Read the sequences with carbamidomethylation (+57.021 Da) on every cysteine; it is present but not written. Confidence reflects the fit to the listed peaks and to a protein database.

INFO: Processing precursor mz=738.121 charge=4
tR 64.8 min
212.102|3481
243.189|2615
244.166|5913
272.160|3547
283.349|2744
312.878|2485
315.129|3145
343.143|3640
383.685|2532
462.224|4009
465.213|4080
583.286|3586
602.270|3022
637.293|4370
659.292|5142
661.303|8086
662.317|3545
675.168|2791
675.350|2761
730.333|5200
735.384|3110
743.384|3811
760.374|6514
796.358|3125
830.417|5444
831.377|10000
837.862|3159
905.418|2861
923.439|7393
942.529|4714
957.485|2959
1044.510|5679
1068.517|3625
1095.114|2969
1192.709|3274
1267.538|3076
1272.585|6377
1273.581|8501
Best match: ALSDHHVYLEGTLLKPNMVTAGHSCAK
Estimated confidence: secure
Chemical formula: C128H205N37O39S2
Theoretical neutral mass: 2948.4637 Da
Share of listed intensity explained: 60%
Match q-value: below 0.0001
From protein: Fructose-bisphosphate aldolase (aldob, A0A8C4EGH7)
Residues: 264-290
Neutral mass: 2948.455 Da
Order taken from the database: A1-S3, D4-H6, G11-T12, L13-K15, P16-V19, S24-K27
What each peak is: 212.102 internal PN; 244.166 a3; 272.160 b3; 343.143 internal PNM; 462.224 b8²⁺; 465.213 y4; 583.286 b10²⁺; 602.270 y5; 659.292 y6; 661.303 b6; 662.317 b12²⁺; 730.333 y7; 760.374 b7; 831.377 y8; 905.418 b8-H2O; 923.439 b8; 957.485 y18²⁺; 1272.585 y12; 1273.581 y12 isotope

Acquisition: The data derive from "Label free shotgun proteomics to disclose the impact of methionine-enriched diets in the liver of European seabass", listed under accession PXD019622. Source organism: Dicentrarchus labrax. Enzyme used for proteolysis: trypsin. These spectra were measured on Q Exactive.